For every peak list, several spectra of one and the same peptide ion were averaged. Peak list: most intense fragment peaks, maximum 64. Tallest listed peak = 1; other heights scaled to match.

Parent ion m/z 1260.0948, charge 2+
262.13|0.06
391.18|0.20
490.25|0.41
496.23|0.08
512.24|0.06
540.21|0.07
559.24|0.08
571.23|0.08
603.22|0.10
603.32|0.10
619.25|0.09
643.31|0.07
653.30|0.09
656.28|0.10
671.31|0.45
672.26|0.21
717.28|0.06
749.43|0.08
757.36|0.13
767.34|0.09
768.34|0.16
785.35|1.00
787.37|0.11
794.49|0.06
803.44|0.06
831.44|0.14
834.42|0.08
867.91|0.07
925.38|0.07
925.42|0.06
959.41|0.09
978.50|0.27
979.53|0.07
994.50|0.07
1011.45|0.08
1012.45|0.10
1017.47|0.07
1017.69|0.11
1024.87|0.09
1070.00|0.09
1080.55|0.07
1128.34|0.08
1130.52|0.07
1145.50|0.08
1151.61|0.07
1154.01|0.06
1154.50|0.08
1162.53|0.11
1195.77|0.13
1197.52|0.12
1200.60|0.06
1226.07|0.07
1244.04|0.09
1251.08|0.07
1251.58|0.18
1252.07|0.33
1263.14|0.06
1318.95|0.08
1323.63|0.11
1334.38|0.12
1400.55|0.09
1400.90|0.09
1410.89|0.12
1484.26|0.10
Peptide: VIDDDLNPEWNETFDLIVEDK, near certain, 99%
Modifications: none | Theoretical neutral mass: 2518.1751 Da | Cleavages seen: 11 of 20 | Order not fixed by the main ion series: V1-I2, D3-L6, P8-E9, N11-T13, D15-L16, D20-K21
Fragment matches: y2 (262.13); y3 (391.18); y4 (490.25); y5 (603.32); y7 (831.44); y8 (978.50); y14(2+) (867.91); y19(2+) (1154.01); b6 (671.31); b7 (785.35); b9 (1011.45); b10 (1197.52); y19-NH3(2+) (1145.50); b5-H2O (540.21); b6-H2O (653.30); b7-H2O (767.34); b7-NH3 (768.34); a7 (757.36); p-H2O(2+) (1251.08); p-NH3(2+) (1251.58); y19(2+) iso1 (1154.50); p-NH3(2+) iso1 (1252.07)

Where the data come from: Sample species: Zea mays. Ions fragmented via CID.